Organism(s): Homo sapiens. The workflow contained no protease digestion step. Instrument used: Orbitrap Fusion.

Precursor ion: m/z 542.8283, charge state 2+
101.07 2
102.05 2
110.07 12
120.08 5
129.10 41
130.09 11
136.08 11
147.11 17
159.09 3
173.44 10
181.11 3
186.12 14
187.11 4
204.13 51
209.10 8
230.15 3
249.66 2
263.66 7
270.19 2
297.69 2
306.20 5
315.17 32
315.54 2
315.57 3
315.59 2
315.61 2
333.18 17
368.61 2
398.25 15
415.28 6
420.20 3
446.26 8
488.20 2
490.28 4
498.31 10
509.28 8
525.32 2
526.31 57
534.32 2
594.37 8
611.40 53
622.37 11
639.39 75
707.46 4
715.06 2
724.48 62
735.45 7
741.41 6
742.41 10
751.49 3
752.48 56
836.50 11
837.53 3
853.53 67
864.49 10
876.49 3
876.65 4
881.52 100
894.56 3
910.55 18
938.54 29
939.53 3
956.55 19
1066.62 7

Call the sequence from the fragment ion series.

The neutral mass is 1083.642 Da for the 2+ precursor at m/z 542.8283.

y ions in order from the C-terminus, measured from water plus a proton (19.018):
y1 147.11: +128.09 = K
y2 204.13: +57.02 = G
y3 333.18: +129.05 = E
y4 446.26: +113.08 = L/I
From the last y ion to the intact peptide (MH+): 638.39 = a gap of unknown composition

b ladder as read from the N-terminus, with a proton (1.007) as the base:
b2 270.19: +269.18 = a gap that could be L/I + R
b3 398.25: +128.06 = Q
b4 526.31: +128.06 = Q
b5 639.39: +113.08 = L/I
b6 752.48: +113.09 = L/I
b7 881.52: +129.04 = E
b8 938.54: +57.02 = G
Between the last b ion and the whole peptide (MH+ - H2O): 128.10 = K

Combined: (269.18 Da)QQLLEGK. These steps give only the mass of each gap. L = Leu or Ile.

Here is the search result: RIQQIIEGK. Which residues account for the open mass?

269.18 Da is RI, whose residues add up to 269.185.
Its calculated mass is 1083.640 Da, and the precursor gives 1083.642.

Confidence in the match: 99%
Ion assignments:
147.11 y1 +K
204.13 y2 +G
333.18 y3 +E
446.26 y4 +I
270.19 b2 +RI
398.25 b3 +Q
526.31 b4 +Q
263.66 b4++
639.39 b5 +I
752.48 b6 +I
881.52 b7 +E
938.54 b8 +G
129.10 y1-H2O
130.09 y1-NH3
186.12 y2-H2O
187.11 y2-NH3
315.17 y3-H2O
509.28 b4-NH3
622.37 b5-NH3
735.45 b6-NH3
864.49 b7-NH3
498.31 a4
611.40 a5
724.48 a6
853.53 a7
910.55 a8
534.32 prec-NH3++
101.07 immonium Q
102.05 immonium E